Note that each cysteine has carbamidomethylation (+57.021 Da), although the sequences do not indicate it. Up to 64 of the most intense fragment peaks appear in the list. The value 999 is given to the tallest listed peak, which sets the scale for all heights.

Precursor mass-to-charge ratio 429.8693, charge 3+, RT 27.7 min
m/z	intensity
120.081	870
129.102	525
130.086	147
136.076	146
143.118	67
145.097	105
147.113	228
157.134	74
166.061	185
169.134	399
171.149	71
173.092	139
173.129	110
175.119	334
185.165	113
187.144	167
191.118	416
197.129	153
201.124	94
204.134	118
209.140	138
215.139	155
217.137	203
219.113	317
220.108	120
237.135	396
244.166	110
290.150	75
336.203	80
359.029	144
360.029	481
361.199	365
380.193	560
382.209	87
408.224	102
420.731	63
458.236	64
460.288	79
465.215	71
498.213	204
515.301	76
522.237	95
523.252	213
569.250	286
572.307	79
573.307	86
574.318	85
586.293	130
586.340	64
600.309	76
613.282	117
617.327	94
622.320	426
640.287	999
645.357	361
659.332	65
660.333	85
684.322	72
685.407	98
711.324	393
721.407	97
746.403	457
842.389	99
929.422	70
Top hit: LMNSGTAHDWR
Confidence: high, 90%
Other candidates: none in contention
Chemical formula: C54H82N18O17S
Theoretical neutral mass: 1286.5826 Da
Bond coverage: 7 of 10
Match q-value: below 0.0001
Stretches of unproven order: L1-M2, G5-T6, H8-D9
Peaks accounted for:
| m/z | ion |
|---|---|
| 175.119 | y1 +R |
| 361.199 | y2 +W |
| 613.282 | y4 +HD |
| 684.322 | y5 +A |
| 842.389 | y7 +GT |
| 929.422 | y8 +S |
| 465.215 | y8++ |
| 522.237 | y9++ +N |
| 217.137 | a2 |

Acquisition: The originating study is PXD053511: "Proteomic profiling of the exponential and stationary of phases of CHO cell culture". The sample was taken from Cricetulus griseus. Sample details: strain: CHO-K1GS (non-antibody producing); material: cell pellet; medium: CD FortiCHO with 4 mM L-glutamine; treatment: cycloheximide before harvest; dose: 100 µg/ml for 5 min; time: 96 h (exponential phase). For digestion, trypsin was used. Measured on Orbitrap Eclipse (HCD).